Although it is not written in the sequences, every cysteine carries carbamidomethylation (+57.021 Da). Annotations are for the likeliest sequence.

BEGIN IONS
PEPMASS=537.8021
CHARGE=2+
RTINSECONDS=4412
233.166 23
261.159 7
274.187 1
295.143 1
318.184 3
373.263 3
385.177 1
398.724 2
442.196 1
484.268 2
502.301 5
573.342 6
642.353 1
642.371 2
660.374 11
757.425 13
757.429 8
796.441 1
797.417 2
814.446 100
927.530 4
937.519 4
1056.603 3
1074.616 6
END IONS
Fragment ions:
m/z 274.187: y2 +VR
m/z 502.301: y4 +EV
m/z 573.342: y5 +A
m/z 660.374: y6 +S
m/z 757.425: y7 +P
m/z 814.446: y8 +G
m/z 927.530: y9 +I
m/z 261.159: b2 +FI
m/z 318.184: b3 +G
m/z 642.353: y6-H2O
m/z 796.441: y8-H2O
m/z 797.417: y8-NH3
m/z 398.724: y8-H2O^2+
m/z 233.166: a2
Possible identities:
#1 FIGPSAEVVR - confident
Formula: C49H79N13O14
Monoisotopic mass: 1073.5869 Da
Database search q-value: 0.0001
Protein's organism: Xenopus laevis
Precursor neutral mass: 1073.590 Da
Order taken from the database: E7-V8, V9-R10

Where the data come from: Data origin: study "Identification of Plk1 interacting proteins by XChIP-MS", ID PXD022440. The analysed material came from Xenopus laevis. Conditions of this sample: material: chromatin immunoprecipitate from sperm nuclei replicated in egg extract; extract: formaldehyde cross-linked chromatin immunoprecipitation, in-gel tryptic digest. Protease used: trypsin. Spectra were acquired on TripleTOF 4600.